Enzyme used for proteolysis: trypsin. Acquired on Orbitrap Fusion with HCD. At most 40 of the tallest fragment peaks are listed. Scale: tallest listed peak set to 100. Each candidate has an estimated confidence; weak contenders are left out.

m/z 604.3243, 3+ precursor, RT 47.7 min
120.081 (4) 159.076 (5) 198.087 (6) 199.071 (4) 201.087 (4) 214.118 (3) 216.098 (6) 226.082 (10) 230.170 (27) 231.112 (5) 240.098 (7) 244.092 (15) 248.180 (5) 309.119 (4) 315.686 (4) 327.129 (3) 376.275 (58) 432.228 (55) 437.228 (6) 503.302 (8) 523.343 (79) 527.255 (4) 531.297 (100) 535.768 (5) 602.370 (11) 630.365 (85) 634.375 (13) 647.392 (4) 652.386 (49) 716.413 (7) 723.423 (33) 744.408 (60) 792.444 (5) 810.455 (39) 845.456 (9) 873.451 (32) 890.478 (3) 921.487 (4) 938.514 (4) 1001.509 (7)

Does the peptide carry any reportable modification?
Yes, list a TMT 6/10/11-plex tag on the N-terminus and a TMT 6/10/11-plex tag on K12.

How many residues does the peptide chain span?
Number of residues: 12.

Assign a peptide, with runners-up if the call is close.
(+229.16)-SDVVNEQSAEFK(+229.16)
Match probability: 0.99

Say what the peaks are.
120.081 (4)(Imm-F) 159.076 (5)(internal-SA) 198.087 (6)(internal-QS-H2O) 199.071 (4)(?) 201.087 (4)(internal-AE) 214.118 (3)(internal-VN) 216.098 (6)(internal-QS) 226.082 (10)(internal-NE-H2O) 230.170 (27)(cleaved tag) 231.112 (5)(?) 240.098 (7)(?) 244.092 (15)(internal-NE) 248.180 (5)(?) 309.119 (4)(?) 315.686 (4)(?) 327.129 (3)(?) 376.275 (58)(y1) 432.228 (55)(b2) 437.228 (6)(?) 503.302 (8)(a3) 523.343 (79)(y2) 527.255 (4)(?) 531.297 (100)(b3) 535.768 (5)(?) 602.370 (11)(a4) 630.365 (85)(b4) 634.375 (13)(y3-H2O) 647.392 (4)(?) 652.386 (49)(y3) 716.413 (7)(a5) 723.423 (33)(y4) 744.408 (60)(b5) 792.444 (5)(y5-H2O) 810.455 (39)(y5) 845.456 (9)(a6) 873.451 (32)(b6) 890.478 (3)(?) 921.487 (4)(y6-NH3) 938.514 (4)(y6) 1001.509 (7)(b7)

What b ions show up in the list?
b2, b3, b4, b5, b6 and b7.

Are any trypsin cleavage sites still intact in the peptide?
Missed cleavages: none.